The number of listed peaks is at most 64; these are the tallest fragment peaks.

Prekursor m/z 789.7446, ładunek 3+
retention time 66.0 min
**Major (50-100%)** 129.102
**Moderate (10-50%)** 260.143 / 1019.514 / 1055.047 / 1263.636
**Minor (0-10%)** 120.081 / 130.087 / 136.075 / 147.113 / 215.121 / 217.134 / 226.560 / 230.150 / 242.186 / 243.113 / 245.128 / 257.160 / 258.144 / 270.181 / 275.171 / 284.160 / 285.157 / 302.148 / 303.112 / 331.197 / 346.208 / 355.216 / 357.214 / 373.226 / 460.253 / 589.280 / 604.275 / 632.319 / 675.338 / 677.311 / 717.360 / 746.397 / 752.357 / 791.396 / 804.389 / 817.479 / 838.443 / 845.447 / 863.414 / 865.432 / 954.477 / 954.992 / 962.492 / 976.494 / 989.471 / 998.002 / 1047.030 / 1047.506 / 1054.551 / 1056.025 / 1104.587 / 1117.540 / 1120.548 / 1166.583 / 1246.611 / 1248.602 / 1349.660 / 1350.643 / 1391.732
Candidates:
1. MKLSTMGNLKPFGPLYENAQK (confidence 0.99)
Mass error: -0.3 ppm
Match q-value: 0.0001
Precursor neutral mass: 2366.212 Da
Peak assignments: y1-H2O = 129.102, y11 = 1263.636, b2 = 260.143, y9 = 1019.514, y19 2+ iso1 = 1055.047, b3 = 373.226, y19 2+ = 1054.551, y18 2+ = 998.002, y8 = 962.492, y6 = 752.357, y11 2+ = 632.319, y10 = 1166.583, y1 = 147.113, PF-CO internal = 217.134, b9 = 976.494, y2-NH3 = 258.144, y11-NH3 = 1246.611, y12 = 1391.732, b3-H2O = 355.216, b19 2+ = 1047.030, y3 = 346.208, imm Y = 136.075, y1-NH3 = 130.087, y2 = 275.171, y2-H2O = 257.160, b10 = 1104.587, KL internal = 242.186, b8 = 863.414, PF internal = 245.128, imm F = 120.081, PFG internal = 302.148, MGN internal = 303.112, GNL internal = 285.157, y15 2+ = 838.443, b2-NH3 = 243.113, y7 = 865.432

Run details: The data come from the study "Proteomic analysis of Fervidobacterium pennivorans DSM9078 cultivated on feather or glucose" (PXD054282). The sample was prepared from Fervidobacterium pennivorans DSM 9078. Sample conditions: strain: DSM 9078; genome: CP003260. Peptides were generated by digestion with trypsin. The spectra were recorded on Orbitrap Exploris 480.